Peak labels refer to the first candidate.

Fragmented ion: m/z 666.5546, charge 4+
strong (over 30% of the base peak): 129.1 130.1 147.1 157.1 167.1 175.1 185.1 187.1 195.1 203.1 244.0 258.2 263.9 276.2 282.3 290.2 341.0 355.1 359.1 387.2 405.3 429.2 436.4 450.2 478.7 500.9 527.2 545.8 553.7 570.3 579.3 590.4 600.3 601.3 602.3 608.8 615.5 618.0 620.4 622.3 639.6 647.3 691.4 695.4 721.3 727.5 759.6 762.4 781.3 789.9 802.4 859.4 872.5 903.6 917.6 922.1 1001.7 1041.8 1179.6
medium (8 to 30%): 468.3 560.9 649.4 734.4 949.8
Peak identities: 147.1 (y1+ +K), 276.2 (y2+ +E), 405.3 (y3+ +E), 601.3 (y5+ +PV), 647.3 (y17+++), 203.1 (b2+ +MA), 290.2 (b3+ +S), 387.2 (b4+ +P), 129.1 (y1-H2O+), 468.3 (y8-H3PO4++), 1179.6 (y10-H3PO4+), 949.8 (y18-H3PO4++), 175.1 (a2+)
Proposed sequence: MASPPPSGPPSAAHTPFHQS[Phospho]PVEEK
Confidence in the match: 0.95
PTMs: phosphorylation on S20
Calculated mass: 2662.1887 Da
Bonds covered: 8 of 24
Protein: Microtubule-associated protein 1A (Map1a, Q9QYR6)
Residues: 989-1013
Species: Mus musculus

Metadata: The biological source of the sample is Mus musculus. Spectrometer: Orbitrap Fusion Lumos. MS2 resolution: low (0.5 m/z tolerance).